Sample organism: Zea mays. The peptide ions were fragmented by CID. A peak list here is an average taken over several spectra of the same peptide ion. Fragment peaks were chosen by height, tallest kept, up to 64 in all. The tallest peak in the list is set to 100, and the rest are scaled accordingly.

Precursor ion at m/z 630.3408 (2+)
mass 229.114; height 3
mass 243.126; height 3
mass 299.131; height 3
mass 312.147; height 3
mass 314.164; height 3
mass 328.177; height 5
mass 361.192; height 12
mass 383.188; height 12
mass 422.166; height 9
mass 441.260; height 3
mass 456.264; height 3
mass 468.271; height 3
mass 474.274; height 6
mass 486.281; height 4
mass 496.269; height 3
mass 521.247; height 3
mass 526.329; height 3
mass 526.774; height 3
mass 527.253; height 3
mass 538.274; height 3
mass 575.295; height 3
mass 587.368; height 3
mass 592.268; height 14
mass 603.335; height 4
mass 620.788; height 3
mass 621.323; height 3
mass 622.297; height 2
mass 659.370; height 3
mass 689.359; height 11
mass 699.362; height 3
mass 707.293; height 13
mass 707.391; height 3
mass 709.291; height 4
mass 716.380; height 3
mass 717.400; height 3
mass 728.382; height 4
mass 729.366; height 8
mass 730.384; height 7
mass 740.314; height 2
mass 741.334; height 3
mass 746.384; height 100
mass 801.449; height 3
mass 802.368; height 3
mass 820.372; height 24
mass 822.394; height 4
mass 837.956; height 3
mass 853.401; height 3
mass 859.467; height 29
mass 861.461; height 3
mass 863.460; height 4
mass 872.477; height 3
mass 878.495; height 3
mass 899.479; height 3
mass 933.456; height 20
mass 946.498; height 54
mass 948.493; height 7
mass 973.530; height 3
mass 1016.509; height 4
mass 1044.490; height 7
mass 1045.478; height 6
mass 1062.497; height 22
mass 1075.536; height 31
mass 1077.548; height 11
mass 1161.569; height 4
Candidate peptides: {"ALESIGSQLWR": "99%"}
Theoretical neutral mass: 1258.6670 Da
Explained intensity: 53%
Bond coverage: 7 of 10
Fragment ions:
ion	m/z
y2+	361.192
y3+	474.274
y5+	689.359
y6+	746.384
y7+	859.467
y8+	946.498
y9+	1075.536
y9++	538.274
b3+	314.164
b9+	899.479
y3-H2O+	456.264
y6-H2O+	728.382
y6-NH3+	729.366
b4-H2O+	383.188
b5-H2O+	496.269
precursor-H2O++	621.323
internal LE	243.126